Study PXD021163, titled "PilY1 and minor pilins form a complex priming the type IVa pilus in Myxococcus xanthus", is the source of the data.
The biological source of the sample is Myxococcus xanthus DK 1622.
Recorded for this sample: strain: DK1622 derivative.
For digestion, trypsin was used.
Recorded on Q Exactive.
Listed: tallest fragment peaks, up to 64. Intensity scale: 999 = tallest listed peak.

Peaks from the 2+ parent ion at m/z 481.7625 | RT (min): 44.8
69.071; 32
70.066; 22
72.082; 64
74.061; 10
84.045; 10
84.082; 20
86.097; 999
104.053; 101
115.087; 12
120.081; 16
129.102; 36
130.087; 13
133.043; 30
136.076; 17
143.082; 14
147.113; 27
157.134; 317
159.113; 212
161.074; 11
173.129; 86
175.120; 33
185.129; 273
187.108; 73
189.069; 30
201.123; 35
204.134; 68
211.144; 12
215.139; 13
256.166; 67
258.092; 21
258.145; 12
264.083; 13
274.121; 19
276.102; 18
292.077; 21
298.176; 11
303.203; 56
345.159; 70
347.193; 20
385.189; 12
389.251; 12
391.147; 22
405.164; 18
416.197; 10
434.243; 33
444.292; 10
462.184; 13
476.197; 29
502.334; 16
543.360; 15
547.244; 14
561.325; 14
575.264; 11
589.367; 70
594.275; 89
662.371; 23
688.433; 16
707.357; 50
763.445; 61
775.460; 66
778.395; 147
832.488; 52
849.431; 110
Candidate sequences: {"IAALC[+57.0215]MVGK": "very strong, 99%"}
Calculated mass: 961.5089 Da; Precursor mass error: +1.6 ppm; Intensity explained: 73%; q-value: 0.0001; Source protein: Carbamoyl phosphate synthase large chain (carB, Q1D6Y8); Residues: 865-873; Organism: Myxococcus xanthus; Observed mass: 961.510 Da; Residues the ladder does not order: none
Interpreted peaks:
86.097: imm(L/I)
157.134: a2
185.129: b2
778.395: y7
849.431: y8
104.053: imm(M)
594.275: y5
187.108: y2-NH3
345.159: internal ALC[+57.0215]
204.134: y2
256.166: b3
72.082: imm(V)
303.203: y3
707.357: y6
129.102: y1-H2O
434.243: y4
133.043: imm(C(cam))
476.197: internal ALC[+57.0215]M
147.113: y1
391.147: internal C[+57.0215]MV
292.077: internal C[+57.0215]M
84.082: imm(K-NH3)
274.121: internal LC[+57.0215]
405.164: internal LC[+57.0215]M
143.082: internal AA
130.087: y1-NH3
264.083: internal C[+57.0215]M-CO
115.087: internal AA-CO
416.197: internal AALC[+57.0215]
Probable co-eluting peptide: SVLTTLAEK (2+), giving y3 347.193, y5 561.325, y6 662.371, y7 775.460